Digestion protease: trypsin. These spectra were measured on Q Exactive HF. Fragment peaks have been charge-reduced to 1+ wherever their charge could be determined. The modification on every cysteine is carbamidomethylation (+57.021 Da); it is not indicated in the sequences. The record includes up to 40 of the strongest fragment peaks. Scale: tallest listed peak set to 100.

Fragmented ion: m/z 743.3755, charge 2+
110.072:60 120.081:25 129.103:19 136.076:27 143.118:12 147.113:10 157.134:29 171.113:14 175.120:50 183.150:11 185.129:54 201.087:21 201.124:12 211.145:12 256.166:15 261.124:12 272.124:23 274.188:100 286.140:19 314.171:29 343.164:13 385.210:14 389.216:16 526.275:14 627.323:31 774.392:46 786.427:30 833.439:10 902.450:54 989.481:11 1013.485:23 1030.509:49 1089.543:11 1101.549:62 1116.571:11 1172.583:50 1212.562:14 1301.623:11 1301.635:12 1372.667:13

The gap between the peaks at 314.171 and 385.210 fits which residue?
Gap: 71.039 | Match: alanine (A) | Residue mass: 71.037

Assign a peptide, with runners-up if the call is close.
LAEAAQQFTHDVR - 0.99

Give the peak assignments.
175.120: y1+, 274.188: y2+, 389.216: y3+, 526.275: y4+, 627.323: y5+, 774.392: y6+, 902.450: y7+, 1030.509: y8+, 1101.549: y9+, 1172.583: y10+, 1301.623: y11+, 1372.667: y12+, 185.129: b2+, 314.171: b3+, 385.210: b4+, 1212.562: b11+, 1013.485: y8-NH3+, 157.134: a2+, 201.087: int. AE, 272.124: int. AEA, 343.164: int. AEAA, 110.072: immonium H, 120.081: immonium F

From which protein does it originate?
Aconitate hydratase (acnA, A0ABY3YWV9), residues 377 to 389.

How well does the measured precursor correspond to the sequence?
A theoretical m/z of 743.3759 puts the error at -0.5 ppm.